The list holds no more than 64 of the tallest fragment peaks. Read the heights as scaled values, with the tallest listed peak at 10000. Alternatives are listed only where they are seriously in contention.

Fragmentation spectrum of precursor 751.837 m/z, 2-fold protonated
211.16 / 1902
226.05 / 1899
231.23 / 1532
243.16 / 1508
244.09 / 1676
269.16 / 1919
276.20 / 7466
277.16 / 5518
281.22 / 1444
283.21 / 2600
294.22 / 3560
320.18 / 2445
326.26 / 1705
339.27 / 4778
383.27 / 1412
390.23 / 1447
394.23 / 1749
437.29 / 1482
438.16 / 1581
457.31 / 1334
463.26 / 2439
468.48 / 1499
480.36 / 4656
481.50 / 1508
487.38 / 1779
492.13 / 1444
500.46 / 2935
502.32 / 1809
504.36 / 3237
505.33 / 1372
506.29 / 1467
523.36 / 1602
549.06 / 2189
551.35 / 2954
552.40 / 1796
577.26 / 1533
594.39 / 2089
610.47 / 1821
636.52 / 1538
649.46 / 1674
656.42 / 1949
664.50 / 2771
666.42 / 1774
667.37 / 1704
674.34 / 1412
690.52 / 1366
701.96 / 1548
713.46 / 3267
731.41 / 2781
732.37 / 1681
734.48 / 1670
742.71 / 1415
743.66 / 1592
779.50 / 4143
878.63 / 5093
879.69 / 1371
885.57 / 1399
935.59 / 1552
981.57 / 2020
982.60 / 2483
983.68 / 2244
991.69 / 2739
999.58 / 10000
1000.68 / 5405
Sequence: SGGGM(ox)GGPGGPGNPLQF (confidence 0.60)
Annotated peaks: 231.23 [a4], 276.20 [y2-H2O], 294.22 [y2], 463.26 [b6], 487.38 [y4-NH3], 502.32 [b7-H2O], 504.36 [y4], 505.33 [y4 isotope], 656.42 [b9-H2O], 674.34 [b9], 713.46 [b10-H2O], 731.41 [b10], 732.37 [b10 isotope], 885.57 [b12], 981.57 [b13-H2O], 999.58 [b13], 1000.68 [b13 isotope]

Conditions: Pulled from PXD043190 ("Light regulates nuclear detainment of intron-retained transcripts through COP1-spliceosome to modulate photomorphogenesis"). Biological source: Arabidopsis thaliana. Recorded for this sample: genotype: DCS4 overexpression (Flag tag); treatment: immunoprecipitation bait DCS4 (Flag tag). The protease here was trypsin. Instrument: Orbitrap Fusion, HCD. MS2 resolution: low (0.5 m/z tolerance).